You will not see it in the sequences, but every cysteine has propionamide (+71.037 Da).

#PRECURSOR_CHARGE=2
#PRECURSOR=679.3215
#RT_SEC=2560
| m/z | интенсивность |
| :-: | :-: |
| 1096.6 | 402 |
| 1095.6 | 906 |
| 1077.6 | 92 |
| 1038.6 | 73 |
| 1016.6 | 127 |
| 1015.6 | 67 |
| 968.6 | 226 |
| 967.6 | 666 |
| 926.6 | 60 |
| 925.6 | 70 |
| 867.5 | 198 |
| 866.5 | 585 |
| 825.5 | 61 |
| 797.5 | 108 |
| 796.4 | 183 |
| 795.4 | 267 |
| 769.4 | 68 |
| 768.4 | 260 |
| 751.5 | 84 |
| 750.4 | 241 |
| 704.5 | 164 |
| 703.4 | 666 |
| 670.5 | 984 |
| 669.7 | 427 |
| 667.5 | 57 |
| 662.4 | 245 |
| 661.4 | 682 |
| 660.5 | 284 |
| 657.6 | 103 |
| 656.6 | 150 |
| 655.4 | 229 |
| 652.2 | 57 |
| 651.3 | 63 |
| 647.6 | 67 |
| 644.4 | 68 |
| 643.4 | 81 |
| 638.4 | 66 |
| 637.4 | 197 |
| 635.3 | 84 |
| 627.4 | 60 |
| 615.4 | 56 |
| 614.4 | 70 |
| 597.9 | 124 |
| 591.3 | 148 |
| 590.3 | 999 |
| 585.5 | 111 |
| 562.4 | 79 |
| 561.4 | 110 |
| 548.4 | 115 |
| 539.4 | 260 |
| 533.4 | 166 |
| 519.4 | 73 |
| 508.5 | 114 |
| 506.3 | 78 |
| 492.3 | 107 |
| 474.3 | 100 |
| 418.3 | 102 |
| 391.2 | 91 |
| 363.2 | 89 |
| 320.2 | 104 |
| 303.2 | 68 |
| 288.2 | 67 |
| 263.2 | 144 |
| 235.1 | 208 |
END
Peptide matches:
* YVGATYIGDDAGR (prob. 99%)
Molecular formula: C59H88N16O21
Calculated mass: 1356.6310 Da
Precursor error: -1.9 ppm
Intensity explained: 65%
Bonds covered: 10 of 12
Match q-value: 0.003
Specificity: one end was not made by the enzyme
Stretches of unproven order: A11-R13
Marked peaks:
  590.3 y6
  670.5 precursor-H2O²⁺
  1095.6 y11
  703.4 y7
  967.6 y9
  866.5 y8
  1096.6 y11 M+1
  768.4 b7
  750.4 b7-H2O
  655.4 b6
  968.6 y9 M+1
  867.5 y8 M+1
  637.4 b6-H2O
  533.4 y5
  704.5 y7 M+1
  591.3 y6 M+1
  263.2 b2
  597.9 y12²⁺
  548.4 y11²⁺
  492.3 b5
  320.2 b3
  418.3 y4
  474.3 b5-H2O
  391.2 b4
  363.2 a4
  751.5 b7-H2O M+1
  1038.6 y10
  303.2 y3
  769.4 b7 M+1
  825.5 b8
  627.4 a6

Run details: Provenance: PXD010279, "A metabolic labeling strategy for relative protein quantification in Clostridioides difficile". Sample: Clostridioides difficile 630. Sample conditions: strain: 630Δerm; material: cells; extract: cytosolic protein fraction; medium: brain heart infusion (BHI) complex medium; time: late exponential phase; internal standard: 15N-labelled cells grown on 15N-CDCM. Cleaved with trypsin. Mass spectrometer LTQ Orbitrap Velos, fragmentation CID. Expect fragment mass errors of up to 0.5 m/z.